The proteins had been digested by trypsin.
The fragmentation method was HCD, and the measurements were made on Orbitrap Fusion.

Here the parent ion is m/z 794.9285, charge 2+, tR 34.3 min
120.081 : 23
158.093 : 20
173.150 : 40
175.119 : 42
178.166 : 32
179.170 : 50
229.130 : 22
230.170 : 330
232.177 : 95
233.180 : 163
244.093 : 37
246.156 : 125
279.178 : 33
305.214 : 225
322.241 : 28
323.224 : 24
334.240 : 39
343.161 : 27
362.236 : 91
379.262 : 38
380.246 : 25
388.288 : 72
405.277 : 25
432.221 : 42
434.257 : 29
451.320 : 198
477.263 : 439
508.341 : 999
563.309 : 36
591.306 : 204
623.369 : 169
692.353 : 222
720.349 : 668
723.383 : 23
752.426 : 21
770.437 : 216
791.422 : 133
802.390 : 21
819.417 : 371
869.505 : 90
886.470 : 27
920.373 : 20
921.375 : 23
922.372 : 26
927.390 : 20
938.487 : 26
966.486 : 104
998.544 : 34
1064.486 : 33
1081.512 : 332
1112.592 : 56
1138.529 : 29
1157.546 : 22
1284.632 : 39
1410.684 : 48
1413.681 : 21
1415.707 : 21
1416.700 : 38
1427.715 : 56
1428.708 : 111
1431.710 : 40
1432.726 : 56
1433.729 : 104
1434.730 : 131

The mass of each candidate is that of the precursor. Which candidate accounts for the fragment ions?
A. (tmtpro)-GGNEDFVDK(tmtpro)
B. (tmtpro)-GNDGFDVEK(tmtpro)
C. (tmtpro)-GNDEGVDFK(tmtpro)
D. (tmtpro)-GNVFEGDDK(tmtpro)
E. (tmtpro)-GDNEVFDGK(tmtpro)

E, i.e. (tmtpro)-GDNEVFDGK(tmtpro).

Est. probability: 0.99
What each peak is:
| m/z | ion |
|---|---|
| 120.081 | immonium F |
| 244.093 | int. NE |
| 305.214 | cleaved tag |
| 334.240 | a1 |
| 343.161 | int. NEV |
| 362.236 | b1 |
| 451.320 | y1 |
| 477.263 | b2 |
| 508.341 | y2 |
| 563.309 | a3 |
| 591.306 | b3 |
| 623.369 | y3 |
| 692.353 | a4 |
| 720.349 | b4 |
| 752.426 | y4-H2O |
| 770.437 | y4 |
| 791.422 | a5 |
| 802.390 | b5-NH3 |
| 819.417 | b5 |
| 869.505 | y5 |
| 938.487 | a6 |
| 966.486 | b6 |
| 998.544 | y6 |
| 1064.486 | b7-NH3 |
| 1081.512 | b7 |
| 1112.592 | y7 |
| 1138.529 | b8 |